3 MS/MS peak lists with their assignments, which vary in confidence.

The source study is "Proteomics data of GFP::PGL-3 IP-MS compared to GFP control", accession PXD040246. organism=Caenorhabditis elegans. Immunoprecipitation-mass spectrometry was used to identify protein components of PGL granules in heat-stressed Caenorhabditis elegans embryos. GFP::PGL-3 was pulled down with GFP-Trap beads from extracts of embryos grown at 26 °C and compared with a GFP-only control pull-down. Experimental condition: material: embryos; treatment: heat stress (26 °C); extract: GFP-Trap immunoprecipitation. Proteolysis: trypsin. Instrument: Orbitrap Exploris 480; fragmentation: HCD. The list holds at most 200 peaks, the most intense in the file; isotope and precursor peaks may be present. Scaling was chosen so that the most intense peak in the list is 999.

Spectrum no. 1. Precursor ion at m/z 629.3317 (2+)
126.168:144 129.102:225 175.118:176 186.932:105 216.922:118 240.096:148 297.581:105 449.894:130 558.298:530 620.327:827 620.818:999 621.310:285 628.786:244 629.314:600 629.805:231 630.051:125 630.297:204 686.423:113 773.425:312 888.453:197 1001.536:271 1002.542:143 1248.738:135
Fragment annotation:
175.118 y_1
240.096 b_2-17
558.298 y_5
620.327 prec-18^2
620.818 prec-17^2
773.425 y_7
888.453 y_8
1001.536 y_9
1002.542 y_9 isotope
Top candidate: QQLDSKPNTAR, high, 98%
Modified residues: none
Elemental formula: C51H88N18O19
Backbone bonds with an ion: 5 of 10
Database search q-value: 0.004
From protein: Germline survival defective-1 (gls-1, Q8I4M5)

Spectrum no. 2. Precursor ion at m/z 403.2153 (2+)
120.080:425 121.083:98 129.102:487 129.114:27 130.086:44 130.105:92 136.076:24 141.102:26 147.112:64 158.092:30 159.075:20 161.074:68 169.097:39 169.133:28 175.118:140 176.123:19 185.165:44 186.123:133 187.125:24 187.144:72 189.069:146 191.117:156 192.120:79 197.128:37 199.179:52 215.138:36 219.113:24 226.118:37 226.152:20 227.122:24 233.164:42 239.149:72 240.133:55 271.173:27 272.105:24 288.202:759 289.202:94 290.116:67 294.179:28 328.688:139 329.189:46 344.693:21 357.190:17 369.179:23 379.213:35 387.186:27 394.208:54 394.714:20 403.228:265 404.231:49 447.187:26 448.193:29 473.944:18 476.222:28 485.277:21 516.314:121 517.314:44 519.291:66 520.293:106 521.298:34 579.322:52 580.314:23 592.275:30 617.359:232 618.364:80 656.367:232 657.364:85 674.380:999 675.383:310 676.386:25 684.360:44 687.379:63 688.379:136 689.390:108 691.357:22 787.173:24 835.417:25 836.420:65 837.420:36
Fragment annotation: no assignments
Top candidate: none found

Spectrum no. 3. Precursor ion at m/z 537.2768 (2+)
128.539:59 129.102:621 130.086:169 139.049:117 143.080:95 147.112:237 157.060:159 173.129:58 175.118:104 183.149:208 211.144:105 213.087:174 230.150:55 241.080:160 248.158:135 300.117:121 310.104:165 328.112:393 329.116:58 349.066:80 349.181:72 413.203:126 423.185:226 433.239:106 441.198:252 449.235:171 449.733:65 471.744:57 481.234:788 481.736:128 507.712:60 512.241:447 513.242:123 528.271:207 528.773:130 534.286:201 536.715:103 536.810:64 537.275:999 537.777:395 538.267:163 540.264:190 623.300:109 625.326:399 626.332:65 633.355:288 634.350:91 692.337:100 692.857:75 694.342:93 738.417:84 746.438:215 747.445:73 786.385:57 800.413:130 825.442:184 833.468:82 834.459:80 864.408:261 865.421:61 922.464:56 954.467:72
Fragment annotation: no assignments
Top candidate: unidentified